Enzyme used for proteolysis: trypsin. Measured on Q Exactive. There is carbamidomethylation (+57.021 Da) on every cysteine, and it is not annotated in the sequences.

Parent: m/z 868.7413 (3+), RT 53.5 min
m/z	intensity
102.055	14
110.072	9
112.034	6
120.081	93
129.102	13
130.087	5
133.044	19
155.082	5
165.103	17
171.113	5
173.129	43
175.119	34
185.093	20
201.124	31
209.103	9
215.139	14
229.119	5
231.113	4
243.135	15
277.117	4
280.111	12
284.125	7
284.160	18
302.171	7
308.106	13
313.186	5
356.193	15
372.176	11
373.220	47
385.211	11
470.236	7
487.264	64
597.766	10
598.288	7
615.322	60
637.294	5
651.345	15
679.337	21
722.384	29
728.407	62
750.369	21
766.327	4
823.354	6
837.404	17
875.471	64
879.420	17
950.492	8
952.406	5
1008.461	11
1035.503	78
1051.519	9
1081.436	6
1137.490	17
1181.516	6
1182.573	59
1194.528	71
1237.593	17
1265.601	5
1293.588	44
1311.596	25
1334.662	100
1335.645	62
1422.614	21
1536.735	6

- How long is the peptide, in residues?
  22 residues long.

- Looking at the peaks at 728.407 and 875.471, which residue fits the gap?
  The gap amounts to 147.064; the matching residue is phenylalanine (F) at residue mass 147.068.

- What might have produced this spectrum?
  IEEVAHAEEEGVEFCFLQNPTR (0.99)

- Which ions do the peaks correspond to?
  imm E	102.055
imm H	110.072
imm F	120.081
imm C(cam)	133.044
int(VA)	171.113
y1	175.119
int(AH)	209.103
a2	215.139
int(EV)	229.119
b2	243.135
int(EF)	277.117
int(FC-CO)	280.111
int(FC)	308.106
y3-NH3	356.193
b3	372.176
y3	373.220
y4-NH3	470.236
y4	487.264
b11²⁺	597.766
y5-NH3	598.288
y5	615.322
b6	679.337
y6	728.407
b7	750.369
y7	875.471
b8	879.420
b9	1008.461
y8	1035.503
b10	1137.490
y9	1182.573
b11	1194.528
a12	1265.601
b12	1293.588
y10	1311.596
b13	1422.614
Another precursor seems to contribute: TVTTPGETIDAFVTER [z=2] - b2 201.124, b3 302.171, y5 651.345, y6 722.384, y7 837.404, y8 950.492, y12 1334.662